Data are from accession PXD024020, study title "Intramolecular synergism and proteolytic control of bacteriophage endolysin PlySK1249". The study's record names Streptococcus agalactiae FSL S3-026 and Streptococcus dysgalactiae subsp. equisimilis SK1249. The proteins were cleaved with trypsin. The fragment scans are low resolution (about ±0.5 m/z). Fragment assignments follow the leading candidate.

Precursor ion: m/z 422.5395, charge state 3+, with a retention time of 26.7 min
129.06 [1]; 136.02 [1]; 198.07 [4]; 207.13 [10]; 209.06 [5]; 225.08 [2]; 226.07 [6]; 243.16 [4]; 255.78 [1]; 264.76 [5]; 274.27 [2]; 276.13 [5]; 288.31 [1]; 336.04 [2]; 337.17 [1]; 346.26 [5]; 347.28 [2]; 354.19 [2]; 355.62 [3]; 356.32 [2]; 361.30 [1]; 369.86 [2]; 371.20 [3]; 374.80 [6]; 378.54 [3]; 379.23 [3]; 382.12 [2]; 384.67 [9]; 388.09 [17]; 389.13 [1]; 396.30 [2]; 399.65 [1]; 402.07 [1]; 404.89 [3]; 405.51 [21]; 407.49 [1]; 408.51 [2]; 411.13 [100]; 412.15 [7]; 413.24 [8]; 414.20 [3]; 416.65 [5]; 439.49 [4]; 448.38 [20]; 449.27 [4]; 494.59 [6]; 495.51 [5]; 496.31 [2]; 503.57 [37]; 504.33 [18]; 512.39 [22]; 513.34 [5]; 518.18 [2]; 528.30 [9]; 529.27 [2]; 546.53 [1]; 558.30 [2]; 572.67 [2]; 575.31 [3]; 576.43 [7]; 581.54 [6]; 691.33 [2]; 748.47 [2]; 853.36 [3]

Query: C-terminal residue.
R (arginine).

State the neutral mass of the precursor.
With 1.00728 as the proton mass, (m/z − 1.00728) × 3 = 1264.597 Da.

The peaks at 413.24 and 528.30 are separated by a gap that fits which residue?
The interval measures 115.06 and matches aspartate (D), residue mass 115.03.

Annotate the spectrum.
503.57 → y(8)-H2O++
512.39 → y(8)++
448.38 → y(7)++
207.13 → y(3)++
528.30 → y(4)
384.67 → y(9)+++
413.24 → y(3)
576.43 → y(9)++
374.80 → y(6)++
346.26 → y(5)++
276.13 → y(2)
264.76 → y(4)++
243.16 → b(2)
853.36 → b(7)
371.20 → b(3)
575.31 → b(5)
414.20 → y(3) 13C
691.33 → y(5)
529.27 → y(4) 13C

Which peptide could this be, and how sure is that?
NKQFGYDHTR
Reliability: 99%

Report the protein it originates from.
Matrixin (NCTC8184_01257, A0AB38VM93, Streptococcus agalactiae), residues 180 to 189 (not unique: other genes encoding it, 7).

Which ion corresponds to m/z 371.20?
The identity of the m/z 371.20 peak is b(3): the first 3 residues (NKQ), charge 1+.